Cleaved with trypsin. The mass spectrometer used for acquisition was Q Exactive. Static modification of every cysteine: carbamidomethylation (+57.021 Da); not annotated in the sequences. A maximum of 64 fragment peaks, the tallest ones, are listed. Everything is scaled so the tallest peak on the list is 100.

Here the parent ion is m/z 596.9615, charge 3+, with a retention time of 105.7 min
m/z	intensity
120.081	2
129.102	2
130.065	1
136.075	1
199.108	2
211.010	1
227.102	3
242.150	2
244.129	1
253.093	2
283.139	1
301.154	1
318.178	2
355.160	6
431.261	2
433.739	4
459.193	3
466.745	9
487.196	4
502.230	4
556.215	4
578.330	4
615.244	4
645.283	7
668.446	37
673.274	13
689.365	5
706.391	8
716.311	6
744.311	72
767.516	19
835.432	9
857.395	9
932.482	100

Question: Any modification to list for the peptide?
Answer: None to report.

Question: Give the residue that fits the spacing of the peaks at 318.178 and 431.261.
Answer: Gap of 113.083 observed, consistent with residue mass 113.084 for leucine or isoleucine (L/I).

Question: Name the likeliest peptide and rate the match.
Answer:
1) HDSFWALPEQFLGNK (very high)

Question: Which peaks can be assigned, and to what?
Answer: 318.178 y3 +GNK; 431.261 y4 +L; 578.330 y5 +F; 706.391 y6 +Q; 835.432 y7 +E; 932.482 y8 +P; 466.745 y8^2; 253.093 b2 +HD; 487.196 b4 +SF; 673.274 b5 +W; 744.311 b6 +A; 857.395 b7 +L; 129.102 y1-H2O; 244.129 y2-NH3; 301.154 y3-NH3; 689.365 y6-NH3; 645.283 a5; 716.311 a6; 199.108 internal-PE-CO; 227.102 internal-PE; 355.160 internal-PEQ; 502.230 internal-PEQF; 120.081 immonium F

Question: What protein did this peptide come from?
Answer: Basement membrane-specific heparan sulfate proteoglycan core protein (HSPG2, P98160), residues 592 to 606.

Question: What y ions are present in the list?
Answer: y3, y4, y5, y6, y7 and y8.